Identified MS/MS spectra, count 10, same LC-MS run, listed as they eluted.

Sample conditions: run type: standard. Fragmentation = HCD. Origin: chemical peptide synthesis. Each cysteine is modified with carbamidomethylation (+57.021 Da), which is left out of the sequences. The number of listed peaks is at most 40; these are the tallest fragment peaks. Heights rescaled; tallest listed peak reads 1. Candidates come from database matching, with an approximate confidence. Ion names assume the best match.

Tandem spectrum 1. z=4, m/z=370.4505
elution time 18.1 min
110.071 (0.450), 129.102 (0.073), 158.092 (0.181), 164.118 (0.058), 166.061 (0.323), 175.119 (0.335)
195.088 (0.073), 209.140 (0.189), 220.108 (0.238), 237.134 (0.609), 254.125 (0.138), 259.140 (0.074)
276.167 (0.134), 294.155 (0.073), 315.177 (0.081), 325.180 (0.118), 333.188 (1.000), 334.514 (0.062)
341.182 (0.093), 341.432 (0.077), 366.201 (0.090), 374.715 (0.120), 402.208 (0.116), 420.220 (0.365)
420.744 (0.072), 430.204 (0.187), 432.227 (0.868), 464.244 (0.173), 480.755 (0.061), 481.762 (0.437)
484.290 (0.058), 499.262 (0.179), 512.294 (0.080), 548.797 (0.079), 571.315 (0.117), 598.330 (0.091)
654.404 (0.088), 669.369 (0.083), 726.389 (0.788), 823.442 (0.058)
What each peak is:
- y1, 175.119
- y2, 276.167
- y3, 333.188
- y4, 420.220
- y5++, 259.140
- b2, 237.134
- b3, 294.155
- b7++, 374.715
- b9++, 481.762
- y1-NH3, 158.092
- y3-H2O, 315.177
- y4-H2O, 402.208
- y5-H2O, 499.262
- y10-H2O++, 548.797
- a2, 209.140
- int HG, 195.088
- int IRVD, 484.290
- H immonium, 110.071
Proposed sequence: VHGANIRVDPSGTR 0.99
Monoisotopic mass: 1477.7750 Da | Error: -1.4 ppm | Share of listed intensity explained: 54% | Bonds covered: 8 of 13

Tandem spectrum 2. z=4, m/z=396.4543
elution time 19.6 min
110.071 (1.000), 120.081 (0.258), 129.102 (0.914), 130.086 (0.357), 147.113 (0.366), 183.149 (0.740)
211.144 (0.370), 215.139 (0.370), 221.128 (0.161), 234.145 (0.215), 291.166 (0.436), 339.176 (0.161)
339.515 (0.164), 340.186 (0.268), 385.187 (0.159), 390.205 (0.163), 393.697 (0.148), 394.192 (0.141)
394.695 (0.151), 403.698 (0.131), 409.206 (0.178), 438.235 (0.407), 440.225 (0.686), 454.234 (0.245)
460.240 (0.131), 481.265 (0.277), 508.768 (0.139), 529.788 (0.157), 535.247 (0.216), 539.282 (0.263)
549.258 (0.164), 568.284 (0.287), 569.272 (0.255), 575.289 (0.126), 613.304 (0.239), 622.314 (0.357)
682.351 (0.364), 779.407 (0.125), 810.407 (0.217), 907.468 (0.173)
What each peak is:
- y1, 147.113
- y2, 234.145
- y3, 291.166
- y4, 438.235
- y5, 539.282
- y11++, 622.314
- b2, 211.144
- b3, 340.186
- b7, 779.407
- b7++, 390.205
- b8, 907.468
- b8++, 454.234
- y1-H2O, 129.102
- y1-NH3, 130.086
- y7-H2O++, 393.697
- y7-NH3++, 394.192
- y11-H2O++, 613.304
- a2, 183.149
- int PRAD, 440.225
- int PRADQ, 568.284
- H immonium, 110.071
- F immonium, 120.081
Proposed sequence: PLEPRADQHTFGSK 0.99
Monoisotopic mass: 1581.7900 Da | Error: -1.2 ppm | Share of listed intensity explained: 70% | Bonds covered: 9 of 13

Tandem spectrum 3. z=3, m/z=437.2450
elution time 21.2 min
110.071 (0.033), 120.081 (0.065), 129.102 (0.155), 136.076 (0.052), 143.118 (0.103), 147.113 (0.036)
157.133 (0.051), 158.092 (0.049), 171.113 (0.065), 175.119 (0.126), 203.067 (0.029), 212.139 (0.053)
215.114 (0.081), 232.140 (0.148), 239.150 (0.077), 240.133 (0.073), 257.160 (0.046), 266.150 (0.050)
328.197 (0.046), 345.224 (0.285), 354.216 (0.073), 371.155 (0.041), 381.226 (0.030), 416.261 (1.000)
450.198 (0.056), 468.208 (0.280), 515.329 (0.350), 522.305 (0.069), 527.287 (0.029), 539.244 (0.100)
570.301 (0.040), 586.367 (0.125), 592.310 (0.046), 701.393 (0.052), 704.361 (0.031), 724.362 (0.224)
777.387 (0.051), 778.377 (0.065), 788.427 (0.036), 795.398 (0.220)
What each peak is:
- y1, 175.119
- y2, 232.140
- y3, 345.224
- y4, 416.261
- y5, 515.329
- y6, 586.367
- y7, 701.393
- y8, 788.427
- y11++, 527.287
- b2, 257.160
- b3, 354.216
- b5, 522.305
- b7, 724.362
- b8, 795.398
- y1-NH3, 158.092
- y2-NH3, 215.114
- y3-NH3, 328.197
- b2-H2O, 239.150
- b2-NH3, 240.133
- b2-H2O++, 120.081
- b6-NH3, 592.310
- b8-H2O, 777.387
- b8-NH3, 778.377
- int AV-CO, 143.118
- int AV, 171.113
- int SD, 203.067
- int PPA, 266.150
- int PASD, 371.155
- int PPASD, 468.208
- int PPASDA, 539.244
Proposed sequence: KQPPASDAVALGR 0.99
Monoisotopic mass: 1308.7150 Da | Error: -1.4 ppm | Share of listed intensity explained: 88% | Bonds covered: 10 of 12

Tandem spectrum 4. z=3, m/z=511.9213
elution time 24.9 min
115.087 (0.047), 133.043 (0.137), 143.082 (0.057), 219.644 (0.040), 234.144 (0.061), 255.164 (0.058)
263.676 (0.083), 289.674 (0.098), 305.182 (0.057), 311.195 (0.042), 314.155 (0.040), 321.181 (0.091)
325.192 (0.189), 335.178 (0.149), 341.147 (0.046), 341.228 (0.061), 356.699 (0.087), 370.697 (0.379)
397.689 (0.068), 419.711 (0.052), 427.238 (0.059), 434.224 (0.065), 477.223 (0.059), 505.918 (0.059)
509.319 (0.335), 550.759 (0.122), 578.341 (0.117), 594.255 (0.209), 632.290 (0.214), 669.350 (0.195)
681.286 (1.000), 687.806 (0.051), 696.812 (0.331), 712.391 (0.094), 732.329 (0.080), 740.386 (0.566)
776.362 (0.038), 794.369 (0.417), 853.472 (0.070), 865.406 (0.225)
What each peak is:
- y2, 234.144
- y3, 305.182
- y4, 434.224
- y5, 594.255
- y6, 681.286
- y6++, 341.147
- y7, 794.369
- y7++, 397.689
- y8, 865.406
- b3, 341.228
- b4++, 219.644
- b5, 509.319
- b5++, 255.164
- b6, 669.350
- b6++, 335.178
- b7, 740.386
- b7++, 370.697
- b8, 853.472
- b8++, 427.238
- y7-H2O, 776.362
- a7, 712.391
- prec-H2O+++, 505.918
- C(cam) immonium, 133.043
Proposed sequence: ARLPACALSCEASK 0.99
Monoisotopic mass: 1532.7439 Da | Error: -1.2 ppm | Share of listed intensity explained: 71% | Bonds covered: 10 of 13

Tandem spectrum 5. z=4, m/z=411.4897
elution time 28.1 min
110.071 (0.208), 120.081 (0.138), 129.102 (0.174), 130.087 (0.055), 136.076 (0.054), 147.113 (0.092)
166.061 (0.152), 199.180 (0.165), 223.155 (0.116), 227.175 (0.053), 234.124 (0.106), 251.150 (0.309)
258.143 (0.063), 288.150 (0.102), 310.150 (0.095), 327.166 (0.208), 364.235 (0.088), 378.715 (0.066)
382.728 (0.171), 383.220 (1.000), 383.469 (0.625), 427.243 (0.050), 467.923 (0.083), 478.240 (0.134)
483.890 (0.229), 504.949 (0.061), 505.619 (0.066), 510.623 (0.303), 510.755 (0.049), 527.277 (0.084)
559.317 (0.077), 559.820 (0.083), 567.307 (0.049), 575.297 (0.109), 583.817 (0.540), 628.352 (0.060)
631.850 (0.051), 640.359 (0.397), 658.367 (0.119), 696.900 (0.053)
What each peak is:
- y1, 147.113
- y9++, 527.277
- y10++, 583.817
- y11++, 640.359
- y11+++, 427.243
- y12++, 696.900
- y13+++, 510.623
- y13++++, 383.220
- b2, 251.150
- b3, 364.235
- y1-H2O, 129.102
- y1-NH3, 130.087
- y2-NH3, 258.143
- y11-NH3++, 631.850
- a2, 223.155
- H immonium, 110.071
- y13++++ 13C, 383.469
Proposed sequence: IHLLLERGIGEHQK 0.90
Monoisotopic mass: 1641.9315 Da | Error: -1.1 ppm | Share of listed intensity explained: 63% | Bonds covered: 6 of 13

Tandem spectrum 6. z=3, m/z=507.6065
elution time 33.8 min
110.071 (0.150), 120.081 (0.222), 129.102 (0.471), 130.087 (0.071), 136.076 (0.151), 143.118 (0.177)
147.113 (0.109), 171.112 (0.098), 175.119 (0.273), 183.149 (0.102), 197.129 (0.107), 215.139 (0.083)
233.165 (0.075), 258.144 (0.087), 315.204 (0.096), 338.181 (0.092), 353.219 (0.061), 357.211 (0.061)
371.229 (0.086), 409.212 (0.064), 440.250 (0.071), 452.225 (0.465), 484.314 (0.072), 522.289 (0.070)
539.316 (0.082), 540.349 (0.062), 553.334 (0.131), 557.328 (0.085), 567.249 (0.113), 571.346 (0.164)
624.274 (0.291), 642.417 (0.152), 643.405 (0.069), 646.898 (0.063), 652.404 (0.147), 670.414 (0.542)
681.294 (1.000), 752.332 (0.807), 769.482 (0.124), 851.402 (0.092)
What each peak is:
- y1, 175.119
- y2, 338.181
- y3, 452.225
- y4, 567.249
- y5, 624.274
- y6, 681.294
- y7, 752.332
- y8, 851.402
- b2, 258.144
- b3, 371.229
- b4, 484.314
- b5, 571.346
- b6, 670.414
- b7, 769.482
- b3-H2O, 353.219
- b5-H2O, 553.334
- b6-H2O, 652.404
- a6, 642.417
- int VA-CO, 143.118
- int VA, 171.112
- int SVVA, 357.211
- Y immonium, 136.076
Proposed sequence: KELLSVVAGGDNYR 0.99
Monoisotopic mass: 1519.7995 Da | Error: -1.2 ppm | Share of listed intensity explained: 72% | Bonds covered: 12 of 13

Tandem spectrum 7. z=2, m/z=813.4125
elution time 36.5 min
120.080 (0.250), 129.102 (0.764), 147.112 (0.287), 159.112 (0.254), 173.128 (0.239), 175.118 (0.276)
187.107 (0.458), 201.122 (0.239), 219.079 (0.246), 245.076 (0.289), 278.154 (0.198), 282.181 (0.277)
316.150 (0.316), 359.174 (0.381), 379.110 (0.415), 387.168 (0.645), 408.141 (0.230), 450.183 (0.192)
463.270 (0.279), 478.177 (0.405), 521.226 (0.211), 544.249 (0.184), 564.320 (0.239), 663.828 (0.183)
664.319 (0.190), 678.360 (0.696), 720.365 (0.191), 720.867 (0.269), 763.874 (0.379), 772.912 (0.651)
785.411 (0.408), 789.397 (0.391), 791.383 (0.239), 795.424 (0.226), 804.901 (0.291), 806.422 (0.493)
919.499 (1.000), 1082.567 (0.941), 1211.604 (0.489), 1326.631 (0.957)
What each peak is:
- y1, 147.112
- y2, 278.154
- y4, 463.270
- y5, 564.320
- y6, 678.360
- y7, 806.422
- y8, 919.499
- y9, 1082.567
- y10, 1211.604
- y11, 1326.631
- y11++, 663.828
- y12++, 720.365
- y13++, 763.874
- b2, 187.107
- y1-H2O, 129.102
- y7-NH3, 789.397
- b3-H2O, 282.181
- a2, 159.112
- prec-NH3++, 804.901
- int SI-CO, 173.128
- int SI, 201.122
- int DE, 245.076
- int SID, 316.150
- int DEY, 408.141
- int IDEY, 521.226
- y12++ 13C, 720.867
Proposed sequence: VSIDEYLQNTGKMK 0.99
Monoisotopic mass: 1624.8131 Da | Error: -1.6 ppm | Share of listed intensity explained: 69% | Bonds covered: 12 of 13

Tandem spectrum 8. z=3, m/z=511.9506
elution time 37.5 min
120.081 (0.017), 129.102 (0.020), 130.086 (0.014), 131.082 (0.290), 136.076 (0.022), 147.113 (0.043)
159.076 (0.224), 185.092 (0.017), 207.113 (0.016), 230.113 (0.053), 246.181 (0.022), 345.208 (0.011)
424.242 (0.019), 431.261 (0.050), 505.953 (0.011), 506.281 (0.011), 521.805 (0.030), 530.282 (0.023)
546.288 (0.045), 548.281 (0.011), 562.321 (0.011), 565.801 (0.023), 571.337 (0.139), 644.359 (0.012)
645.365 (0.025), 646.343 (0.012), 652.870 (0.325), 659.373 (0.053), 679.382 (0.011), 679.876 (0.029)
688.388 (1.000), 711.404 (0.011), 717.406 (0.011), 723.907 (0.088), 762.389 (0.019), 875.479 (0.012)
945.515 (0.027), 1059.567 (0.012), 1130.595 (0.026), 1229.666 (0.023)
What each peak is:
- y1, 147.113
- y2, 246.181
- y4, 431.261
- y5, 546.288
- y6, 659.373
- y9++, 521.805
- y10++, 571.337
- y11++, 652.870
- y12++, 688.388
- y13++, 723.907
- b2, 159.076
- b3, 230.113
- b7, 762.389
- b8, 875.479
- y1-H2O, 129.102
- y1-NH3, 130.086
- y11-NH3++, 644.359
- y12-H2O++, 679.382
- y12-NH3++, 679.876
- a2, 131.082
- prec-H2O+++, 505.953
- prec-NH3+++, 506.281
- Y immonium, 136.076
Proposed sequence: SAAYVRNILDNAVK 0.99
Monoisotopic mass: 1532.8311 Da | Error: -0.7 ppm | Share of listed intensity explained: 90% | Bonds covered: 11 of 13

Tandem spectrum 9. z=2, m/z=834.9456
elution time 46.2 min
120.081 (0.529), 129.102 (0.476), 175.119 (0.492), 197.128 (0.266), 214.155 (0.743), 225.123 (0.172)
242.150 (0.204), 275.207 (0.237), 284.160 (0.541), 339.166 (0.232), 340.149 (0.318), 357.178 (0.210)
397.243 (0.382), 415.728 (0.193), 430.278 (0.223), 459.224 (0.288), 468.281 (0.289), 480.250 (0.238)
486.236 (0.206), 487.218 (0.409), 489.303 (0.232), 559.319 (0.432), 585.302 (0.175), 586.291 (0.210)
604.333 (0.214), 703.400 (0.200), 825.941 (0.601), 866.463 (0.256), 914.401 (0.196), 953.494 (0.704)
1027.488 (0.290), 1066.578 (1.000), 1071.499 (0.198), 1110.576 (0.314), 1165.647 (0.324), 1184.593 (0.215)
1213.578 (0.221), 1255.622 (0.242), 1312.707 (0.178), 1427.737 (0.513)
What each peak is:
- y2, 275.207
- y4, 489.303
- y5, 604.333
- y6, 703.400
- y7, 866.463
- y8, 953.494
- y9, 1066.578
- y10, 1165.647
- y11, 1312.707
- y12, 1427.737
- b2, 242.150
- b3, 357.178
- y1-H2O, 129.102
- b2-NH3, 225.123
- b3-H2O, 339.166
- b3-NH3, 340.149
- b4-H2O, 486.236
- b4-NH3, 487.218
- b5-H2O, 585.302
- b5-NH3, 586.291
- a2, 214.155
- prec-H2O++, 825.941
- F immonium, 120.081
Proposed sequence: QIDFVLSYVDDVKK 0.99
Monoisotopic mass: 1667.8770 Da | Error: -0.2 ppm | Share of listed intensity explained: 62% | Bonds covered: 10 of 13

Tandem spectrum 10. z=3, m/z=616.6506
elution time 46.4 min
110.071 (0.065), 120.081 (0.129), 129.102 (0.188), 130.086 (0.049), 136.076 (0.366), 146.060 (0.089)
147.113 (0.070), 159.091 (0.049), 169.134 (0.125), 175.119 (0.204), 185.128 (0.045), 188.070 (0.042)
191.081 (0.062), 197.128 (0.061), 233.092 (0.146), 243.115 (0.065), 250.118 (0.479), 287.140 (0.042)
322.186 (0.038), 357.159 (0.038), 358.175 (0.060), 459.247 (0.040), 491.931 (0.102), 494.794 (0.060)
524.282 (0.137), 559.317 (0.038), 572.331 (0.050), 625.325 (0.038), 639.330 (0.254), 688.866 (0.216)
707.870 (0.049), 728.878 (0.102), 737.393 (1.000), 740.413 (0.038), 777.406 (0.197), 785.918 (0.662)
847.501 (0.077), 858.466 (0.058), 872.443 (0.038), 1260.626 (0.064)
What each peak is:
- y1, 175.119
- y2, 322.186
- y3, 459.247
- y4, 572.331
- y7++, 494.794
- y8++, 559.317
- y9++, 639.330
- y10++, 688.866
- y11++, 737.393
- y11+++, 491.931
- y12++, 785.918
- y12+++, 524.282
- y6-NH3, 858.466
- y9-NH3, 1260.626
- y11-NH3++, 728.878
- y12-NH3++, 777.406
- b3-H2O, 357.159
- a2, 250.118
- int PV-CO, 169.134
- int PV, 197.128
- int YPP, 358.175
- H immonium, 110.071
- F immonium, 120.081
- Y immonium, 136.076
Proposed sequence: NYPPVCEIFRLHFR 0.99
Monoisotopic mass: 1846.9301 Da | Error: -0.1 ppm | Share of listed intensity explained: 81% | Bonds covered: 10 of 13